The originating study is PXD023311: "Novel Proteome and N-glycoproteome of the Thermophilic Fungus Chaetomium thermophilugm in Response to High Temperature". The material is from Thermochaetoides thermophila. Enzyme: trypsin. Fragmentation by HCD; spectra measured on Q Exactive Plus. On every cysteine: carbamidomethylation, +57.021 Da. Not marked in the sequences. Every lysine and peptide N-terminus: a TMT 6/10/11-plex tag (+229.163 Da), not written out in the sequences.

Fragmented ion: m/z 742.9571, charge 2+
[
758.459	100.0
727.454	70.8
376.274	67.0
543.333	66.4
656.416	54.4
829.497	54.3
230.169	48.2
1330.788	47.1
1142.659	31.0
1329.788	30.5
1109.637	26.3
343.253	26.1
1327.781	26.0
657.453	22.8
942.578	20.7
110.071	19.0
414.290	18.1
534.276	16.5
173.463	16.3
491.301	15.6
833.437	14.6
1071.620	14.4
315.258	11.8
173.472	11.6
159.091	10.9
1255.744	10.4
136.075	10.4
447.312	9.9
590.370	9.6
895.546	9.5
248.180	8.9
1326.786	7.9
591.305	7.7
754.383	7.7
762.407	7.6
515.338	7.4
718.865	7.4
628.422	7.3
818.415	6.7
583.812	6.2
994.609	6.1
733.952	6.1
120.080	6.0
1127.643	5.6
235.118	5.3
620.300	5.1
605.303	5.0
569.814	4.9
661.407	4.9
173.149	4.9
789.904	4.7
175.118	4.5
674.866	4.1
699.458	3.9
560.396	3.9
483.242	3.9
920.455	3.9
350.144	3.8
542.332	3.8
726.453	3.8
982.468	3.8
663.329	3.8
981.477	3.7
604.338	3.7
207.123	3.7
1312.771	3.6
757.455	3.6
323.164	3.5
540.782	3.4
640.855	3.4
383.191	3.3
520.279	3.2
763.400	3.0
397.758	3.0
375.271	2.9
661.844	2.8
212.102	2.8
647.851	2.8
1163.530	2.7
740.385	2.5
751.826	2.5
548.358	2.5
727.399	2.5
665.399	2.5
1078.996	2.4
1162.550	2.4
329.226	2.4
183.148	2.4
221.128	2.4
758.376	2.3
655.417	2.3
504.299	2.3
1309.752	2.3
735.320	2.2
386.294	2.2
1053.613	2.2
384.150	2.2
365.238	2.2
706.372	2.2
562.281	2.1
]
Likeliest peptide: LAEIAPAVDK
P(correct): 99%
Competing matches: none found
From protein: Putative rho-GTPase-activating protein (CTHT_0029220, G0S834)
Measured neutral mass: 1483.900 Da
Ion assignments:
376.274: y1
491.301: y2
590.370: y3
661.407: y4
758.459: y5
829.497: y6
942.578: y7
1071.620: y8
1142.659: y9
343.253: b1
414.290: b2
543.333: b3
656.416: b4
727.454: b5
895.546: b7
994.609: b8
1109.637: b9
1053.613: y8-H2O
315.258: a1
386.294: a2
515.338: a3
628.422: a4
699.458: a5
733.952: precursor-H2O++
383.191: internal PAVD
230.169: whole tag